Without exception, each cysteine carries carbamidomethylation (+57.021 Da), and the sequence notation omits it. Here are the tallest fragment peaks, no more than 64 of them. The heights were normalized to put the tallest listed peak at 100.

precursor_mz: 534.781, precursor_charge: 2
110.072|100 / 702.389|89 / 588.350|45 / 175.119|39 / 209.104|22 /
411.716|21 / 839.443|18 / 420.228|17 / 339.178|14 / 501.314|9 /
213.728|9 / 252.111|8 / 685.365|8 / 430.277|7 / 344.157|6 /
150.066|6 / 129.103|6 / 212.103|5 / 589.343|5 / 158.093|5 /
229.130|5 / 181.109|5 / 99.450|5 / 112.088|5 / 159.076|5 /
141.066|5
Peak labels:
ion	m/z
imm(H)	110.072
y7	702.389
y6	588.350
y1	175.119
int AH	209.104
y8-NH3 2+	411.716
y8	839.443
y8 2+	420.228
y5	501.314
int HN	252.111
y7-NH3	685.365
y4	430.277
int NSAA	344.157
b3-H2O	212.103
y1-NH3	158.093
y2-NH3	229.130
int AH-CO	181.109
imm(R-NH3)	112.088
b2	159.076
b2-H2O	141.066
Likeliest peptide: GTAHNSAAIAR (prob. 99%)
PTMs: none
Stretches of unproven order: G1-T2, A8-A10

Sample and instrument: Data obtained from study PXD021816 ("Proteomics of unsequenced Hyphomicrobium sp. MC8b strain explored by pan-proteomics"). This sample is of Hyphomicrobium sp. MC8b origin. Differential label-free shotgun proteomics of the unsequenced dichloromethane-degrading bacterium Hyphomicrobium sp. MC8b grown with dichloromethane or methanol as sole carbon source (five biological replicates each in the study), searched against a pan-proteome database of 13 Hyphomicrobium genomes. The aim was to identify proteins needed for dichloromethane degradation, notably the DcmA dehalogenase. Experimental condition: strain: MC8b; material: cells; medium: mineral minimal medium; time: exponential phase; genome: PRJEB40967. Peptides were generated by digestion with trypsin. Acquisition was done on Q Exactive HF.